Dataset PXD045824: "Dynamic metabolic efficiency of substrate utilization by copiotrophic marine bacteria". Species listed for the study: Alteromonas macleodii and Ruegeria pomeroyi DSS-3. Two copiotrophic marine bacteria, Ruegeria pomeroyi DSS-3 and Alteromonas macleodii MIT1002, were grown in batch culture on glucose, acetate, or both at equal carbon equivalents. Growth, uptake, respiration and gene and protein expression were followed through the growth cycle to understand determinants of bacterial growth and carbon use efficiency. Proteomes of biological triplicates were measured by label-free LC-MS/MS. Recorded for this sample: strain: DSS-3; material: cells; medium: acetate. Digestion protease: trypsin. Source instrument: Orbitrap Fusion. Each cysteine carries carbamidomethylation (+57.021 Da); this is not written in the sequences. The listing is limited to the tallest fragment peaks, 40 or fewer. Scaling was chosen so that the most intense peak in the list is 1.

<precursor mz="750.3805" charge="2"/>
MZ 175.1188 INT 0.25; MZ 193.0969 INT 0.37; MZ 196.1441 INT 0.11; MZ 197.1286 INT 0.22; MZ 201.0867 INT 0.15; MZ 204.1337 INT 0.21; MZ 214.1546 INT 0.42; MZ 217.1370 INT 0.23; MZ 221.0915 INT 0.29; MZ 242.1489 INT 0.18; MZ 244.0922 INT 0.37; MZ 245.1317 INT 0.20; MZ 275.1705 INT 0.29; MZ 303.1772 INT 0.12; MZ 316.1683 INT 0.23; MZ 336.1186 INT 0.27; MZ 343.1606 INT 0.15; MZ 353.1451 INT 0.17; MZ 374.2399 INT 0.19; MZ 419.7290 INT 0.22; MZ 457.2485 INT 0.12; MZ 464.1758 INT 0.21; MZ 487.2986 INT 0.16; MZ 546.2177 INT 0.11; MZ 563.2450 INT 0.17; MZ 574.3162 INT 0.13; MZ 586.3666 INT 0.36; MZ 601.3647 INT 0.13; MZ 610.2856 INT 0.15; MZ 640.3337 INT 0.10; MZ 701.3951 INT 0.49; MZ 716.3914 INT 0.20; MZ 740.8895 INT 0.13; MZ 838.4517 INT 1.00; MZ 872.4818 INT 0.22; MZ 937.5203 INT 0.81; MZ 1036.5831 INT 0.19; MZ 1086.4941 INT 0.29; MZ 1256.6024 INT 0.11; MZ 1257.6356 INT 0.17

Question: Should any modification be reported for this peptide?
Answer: None.

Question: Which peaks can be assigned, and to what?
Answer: y1 = 175.1188; y2 = 303.1772; y4 = 487.2986; y5 = 586.3666; y6 = 701.3951; y7 = 838.4517; y7(2+) = 419.7290; y8 = 937.5203; y9 = 1036.5831; b2 = 221.0915; b3 = 336.1186; b4 = 464.1758; b5 = 563.2450; y10-17(2+) = 574.3162; b5-17 = 546.2177; a2 = 193.0969; internal DQ = 244.0922; internal DQV = 343.1606

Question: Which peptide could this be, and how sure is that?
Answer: GYDQVVHDVAIQR
Match confidence: high, 99%
Could also be: none
Further peaks fit a co-eluting peptide: QIAENAGVDGAVVAGK (2+), giving y2 = 204.1337; b2 = 242.1489; y3 = 275.1705; y4 = 374.2399; y7 = 601.3647; y8 = 716.3914; y10 = 872.4818; y14 = 1257.6356